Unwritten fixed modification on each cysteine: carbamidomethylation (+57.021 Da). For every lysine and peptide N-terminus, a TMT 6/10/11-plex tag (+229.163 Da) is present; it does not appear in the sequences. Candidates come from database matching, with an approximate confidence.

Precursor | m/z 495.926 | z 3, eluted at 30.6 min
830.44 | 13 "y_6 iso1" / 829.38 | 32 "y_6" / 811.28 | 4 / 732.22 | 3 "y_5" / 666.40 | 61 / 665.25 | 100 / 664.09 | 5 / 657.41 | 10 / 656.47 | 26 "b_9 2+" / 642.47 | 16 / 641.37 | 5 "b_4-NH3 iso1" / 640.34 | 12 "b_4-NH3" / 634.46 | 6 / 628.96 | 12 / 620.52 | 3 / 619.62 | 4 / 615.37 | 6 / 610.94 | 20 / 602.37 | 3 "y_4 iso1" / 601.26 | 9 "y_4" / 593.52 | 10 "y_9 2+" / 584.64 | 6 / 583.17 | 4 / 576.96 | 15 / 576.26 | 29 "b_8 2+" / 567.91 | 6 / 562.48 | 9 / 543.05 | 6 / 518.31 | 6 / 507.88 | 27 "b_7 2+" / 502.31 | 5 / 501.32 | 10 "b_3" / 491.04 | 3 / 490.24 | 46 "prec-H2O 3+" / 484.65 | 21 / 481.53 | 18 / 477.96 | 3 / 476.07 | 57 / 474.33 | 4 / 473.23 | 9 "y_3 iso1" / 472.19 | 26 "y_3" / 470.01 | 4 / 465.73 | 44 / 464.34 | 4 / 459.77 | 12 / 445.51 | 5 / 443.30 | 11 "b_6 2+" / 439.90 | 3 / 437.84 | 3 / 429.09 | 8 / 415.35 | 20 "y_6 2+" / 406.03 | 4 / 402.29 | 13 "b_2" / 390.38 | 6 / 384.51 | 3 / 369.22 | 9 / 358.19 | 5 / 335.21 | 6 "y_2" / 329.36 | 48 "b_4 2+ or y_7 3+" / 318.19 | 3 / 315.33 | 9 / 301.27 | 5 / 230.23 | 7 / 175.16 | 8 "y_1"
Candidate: ATVRPMEHCR
Confidence in the match: high
Competing matches: none
Calculated monoisotopic mass: 1484.7543 Da
Bond coverage: 9 of 9
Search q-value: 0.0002
Source protein: DNA-directed RNA polymerase subunit (PAPYR_4329, A0ABQ8UK52)
Position in protein: 1404-1413
Measured neutral mass: 1484.756 Da

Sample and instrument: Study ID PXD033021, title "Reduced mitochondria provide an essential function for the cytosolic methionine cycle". This sample is of Paratrimastix pyriformis origin. Sample details: material: cells; tmt channels: differential centrifugation subcellular fractions (LOPIT). enzyme=trypsin. Fragment spectra were generated by CID and measured on Orbitrap Fusion. Fragment tolerance: 0.5 m/z.